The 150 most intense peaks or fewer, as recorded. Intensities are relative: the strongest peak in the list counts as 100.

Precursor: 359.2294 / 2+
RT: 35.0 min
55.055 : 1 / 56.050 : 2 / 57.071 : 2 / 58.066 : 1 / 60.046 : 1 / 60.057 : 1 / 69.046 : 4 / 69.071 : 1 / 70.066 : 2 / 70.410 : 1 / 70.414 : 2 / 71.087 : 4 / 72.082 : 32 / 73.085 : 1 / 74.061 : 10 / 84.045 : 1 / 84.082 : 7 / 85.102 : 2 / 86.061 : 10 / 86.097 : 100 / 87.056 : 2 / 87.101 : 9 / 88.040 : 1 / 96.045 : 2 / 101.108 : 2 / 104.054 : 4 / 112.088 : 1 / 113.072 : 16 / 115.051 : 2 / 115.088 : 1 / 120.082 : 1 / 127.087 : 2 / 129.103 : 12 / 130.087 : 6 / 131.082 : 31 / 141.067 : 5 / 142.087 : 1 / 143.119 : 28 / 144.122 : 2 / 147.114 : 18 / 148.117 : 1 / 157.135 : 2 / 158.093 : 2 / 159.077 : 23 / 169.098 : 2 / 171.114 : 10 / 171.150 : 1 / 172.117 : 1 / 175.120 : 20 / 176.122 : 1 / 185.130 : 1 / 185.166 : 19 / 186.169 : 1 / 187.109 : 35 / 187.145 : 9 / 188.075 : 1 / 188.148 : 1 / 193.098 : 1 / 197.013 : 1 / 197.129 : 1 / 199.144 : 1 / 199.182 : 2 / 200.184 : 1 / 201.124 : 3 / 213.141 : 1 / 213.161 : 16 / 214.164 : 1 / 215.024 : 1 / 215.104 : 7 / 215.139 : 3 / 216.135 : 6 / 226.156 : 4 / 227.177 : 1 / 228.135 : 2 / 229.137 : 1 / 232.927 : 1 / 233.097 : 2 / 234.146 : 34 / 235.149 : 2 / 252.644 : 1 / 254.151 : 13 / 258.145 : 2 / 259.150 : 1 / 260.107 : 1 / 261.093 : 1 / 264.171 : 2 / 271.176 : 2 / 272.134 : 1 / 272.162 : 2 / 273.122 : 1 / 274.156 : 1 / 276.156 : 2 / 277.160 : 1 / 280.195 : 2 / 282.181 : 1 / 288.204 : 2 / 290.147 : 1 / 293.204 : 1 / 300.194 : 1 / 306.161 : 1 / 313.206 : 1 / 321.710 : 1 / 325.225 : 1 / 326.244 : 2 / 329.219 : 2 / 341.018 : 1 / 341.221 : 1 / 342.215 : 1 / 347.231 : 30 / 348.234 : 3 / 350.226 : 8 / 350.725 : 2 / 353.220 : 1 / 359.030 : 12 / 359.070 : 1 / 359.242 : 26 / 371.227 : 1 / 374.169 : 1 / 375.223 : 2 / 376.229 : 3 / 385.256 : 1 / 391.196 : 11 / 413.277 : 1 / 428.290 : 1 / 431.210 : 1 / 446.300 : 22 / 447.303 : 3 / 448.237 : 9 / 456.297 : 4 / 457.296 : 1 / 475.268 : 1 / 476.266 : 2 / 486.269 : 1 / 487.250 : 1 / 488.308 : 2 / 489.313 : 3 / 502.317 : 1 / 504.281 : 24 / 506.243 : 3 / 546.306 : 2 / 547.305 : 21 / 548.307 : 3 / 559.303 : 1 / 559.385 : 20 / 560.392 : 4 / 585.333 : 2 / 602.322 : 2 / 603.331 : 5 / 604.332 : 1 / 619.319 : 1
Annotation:
| m/z | ion |
|---|---|
| 147.11 | y1 +K |
| 234.15 | y2 +S |
| 347.23 | y3 +L |
| 446.30 | y4 +V |
| 559.39 | y5 +L |
| 280.20 | y5^2 |
| 159.08 | b2 +GT |
| 272.16 | b3 +L |
| 371.23 | b4 +V |
| 129.10 | y1-18 |
| 130.09 | y1-17 |
| 216.14 | y2-18 |
| 329.22 | y3-18 |
| 428.29 | y4-18 |
| 215.14 | y4-17^2 |
| 141.07 | b2-18 |
| 254.15 | b3-18 |
| 353.22 | b4-18 |
| 131.08 | a2 |
| 350.23 | p-18^2 |
| 185.17 | int LV-28 |
| 201.12 | int LS |
| 213.16 | int LV |
| 282.18 | int VLS-18 |
| 300.19 | int VLS |
| 326.24 | int LVL |
| 413.28 | int LVLS |
| 60.05 | Imm-S |
| 72.08 | Imm-V |
| 74.06 | Imm-T |
| 84.08 | Imm-K-17 |
| 86.10 | Imm-L/I |
| 101.11 | Imm-K |
| 73.09 | Imm-V isotope |
| 87.10 | Imm-L/I isotope |
| 148.12 | y1 isotope |
| 186.17 | int LV-28 isotope |
| 214.16 | int LV isotope |
| 235.15 | y2 isotope |
| 348.23 | y3 isotope |
| 350.73 | p-18^2 isotope |
| 447.30 | y4 isotope |
| 560.39 | y5 isotope |
Putative peptide: GTLVLSK (confidence 98%)
Mods: none
Precursor error: +1.4 ppm
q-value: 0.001

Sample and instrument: The peptides come from proteins digested with trypsin. Source instrument: Q Exactive.